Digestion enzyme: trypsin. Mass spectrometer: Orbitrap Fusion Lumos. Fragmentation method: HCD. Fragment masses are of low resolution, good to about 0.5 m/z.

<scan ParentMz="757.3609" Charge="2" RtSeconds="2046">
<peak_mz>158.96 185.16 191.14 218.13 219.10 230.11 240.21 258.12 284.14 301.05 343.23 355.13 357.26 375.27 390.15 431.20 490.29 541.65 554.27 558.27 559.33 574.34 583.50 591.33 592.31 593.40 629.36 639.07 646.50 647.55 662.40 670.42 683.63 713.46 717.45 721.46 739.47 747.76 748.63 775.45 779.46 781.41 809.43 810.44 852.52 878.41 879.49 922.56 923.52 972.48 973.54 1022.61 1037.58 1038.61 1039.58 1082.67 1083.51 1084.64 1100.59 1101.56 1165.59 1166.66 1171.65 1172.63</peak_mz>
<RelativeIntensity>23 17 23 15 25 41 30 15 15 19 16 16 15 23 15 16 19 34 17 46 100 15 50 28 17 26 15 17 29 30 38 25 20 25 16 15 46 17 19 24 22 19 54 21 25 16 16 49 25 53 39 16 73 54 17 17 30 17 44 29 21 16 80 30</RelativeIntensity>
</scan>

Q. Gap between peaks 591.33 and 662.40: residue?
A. Spacing 71.07 -> alanine (A), residue mass 71.04.

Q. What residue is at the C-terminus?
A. That is arginine (R).

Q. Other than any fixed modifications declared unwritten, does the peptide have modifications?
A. None.

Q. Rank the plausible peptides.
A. SAALAQYFATDEAR
How sure: good, 90%
Next best: none close

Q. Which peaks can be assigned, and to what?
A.
y10: 1171.65
y7: 809.43
y8: 972.48
y9: 1100.59
b3: 230.11
y8+i: 973.54
y6: 662.40
y10+i: 1172.63
y9+i: 1101.56
y5: 591.33
b8: 852.52
y3: 375.27
y7+i: 810.44
y4: 490.29
precursor-H2O^2: 748.63
b4: 343.23
y5-NH3: 574.34
y3-H2O: 357.26